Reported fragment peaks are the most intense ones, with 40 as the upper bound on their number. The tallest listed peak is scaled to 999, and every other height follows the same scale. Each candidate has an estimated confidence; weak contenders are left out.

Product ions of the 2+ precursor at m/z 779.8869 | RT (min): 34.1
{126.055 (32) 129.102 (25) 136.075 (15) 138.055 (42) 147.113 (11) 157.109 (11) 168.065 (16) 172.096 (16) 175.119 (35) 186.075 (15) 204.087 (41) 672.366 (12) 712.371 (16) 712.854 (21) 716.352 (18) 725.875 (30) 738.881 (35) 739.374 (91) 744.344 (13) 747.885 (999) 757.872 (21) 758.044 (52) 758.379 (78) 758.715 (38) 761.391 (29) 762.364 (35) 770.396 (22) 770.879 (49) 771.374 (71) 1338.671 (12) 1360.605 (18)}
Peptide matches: no reliable match

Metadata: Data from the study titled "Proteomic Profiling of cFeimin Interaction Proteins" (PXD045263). The sample is from Homo sapiens. Sample details: strain: HSkMC; material: skeletal muscle cells; genotype: overexpression of Flag-tagged cFeimin; treatment: adenoviral infection; bait Flag-cFeimin; time: 48 h differentiation; extract: anti-Flag (DYKDDDK) agarose pull-down; fraction: gel region 75-150 kDa. Protease: trypsin. Which instrument and fragmentation? Orbitrap Fusion and HCD.